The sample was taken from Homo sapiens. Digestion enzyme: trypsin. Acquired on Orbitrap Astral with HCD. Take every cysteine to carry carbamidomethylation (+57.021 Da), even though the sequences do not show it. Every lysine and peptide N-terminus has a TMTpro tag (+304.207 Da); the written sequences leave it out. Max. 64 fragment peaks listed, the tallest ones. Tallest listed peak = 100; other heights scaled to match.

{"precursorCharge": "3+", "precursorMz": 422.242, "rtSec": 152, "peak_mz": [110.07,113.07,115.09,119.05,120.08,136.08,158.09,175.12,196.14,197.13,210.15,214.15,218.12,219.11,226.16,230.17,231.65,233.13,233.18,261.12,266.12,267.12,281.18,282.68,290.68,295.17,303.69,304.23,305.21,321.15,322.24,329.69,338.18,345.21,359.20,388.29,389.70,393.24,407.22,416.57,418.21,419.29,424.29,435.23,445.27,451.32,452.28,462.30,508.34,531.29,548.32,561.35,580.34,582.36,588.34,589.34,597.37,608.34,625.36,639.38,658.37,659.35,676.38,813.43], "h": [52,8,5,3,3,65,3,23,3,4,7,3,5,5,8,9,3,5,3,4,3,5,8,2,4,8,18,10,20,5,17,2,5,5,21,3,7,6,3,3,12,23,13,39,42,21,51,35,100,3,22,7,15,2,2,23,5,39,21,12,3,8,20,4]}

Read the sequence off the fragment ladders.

The neutral mass of the precursor (m/z 422.242, 3+) is 1263.704 Da.

The y-ion series, read from the C-terminus, with a start of 19.018 (water plus a proton):
y1 175.12: +156.10 = R
y2 338.18: +163.06 = Y
y3 435.23: +97.05 = P
y4 548.32: +113.09 = L/I
y5 676.38: +128.06 = Q
y6 813.43: +137.05 = H
From the last y ion to the intact peptide (MH+): 451.28 = F with the terminal +304.21

b series | from N-terminus | start H+ (1.007):
b1 452.28: +451.27 = F with the terminal +304.21
b2 589.34: +137.06 = H

Record: peptide FHQLPYR, matched; mass 1263.705 Da, calculated. These steps cannot tell L from I.

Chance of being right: 0.99
Ions assigned: 175.12 (y1); 338.18 (y2); 435.23 (y3); 218.12 (y3++); 548.32 (y4); 676.38 (y5); 813.43 (y6); 407.22 (y6++); 452.28 (b1); 589.34 (b2); 295.17 (b2++); 359.20 (b3++); 158.09 (y1-NH3); 321.15 (y2-NH3); 418.21 (y3-NH3); 531.29 (y4-NH3); 659.35 (y5-NH3); 424.29 (a1); 561.35 (a2); 416.57 (p-NH3+++); 233.13 (internal PY-CO); 261.12 (internal PY); 266.12 (internal HQ); 110.07 (H immonium); 120.08 (F immonium); 136.08 (Y immonium); 305.21 (whole tag)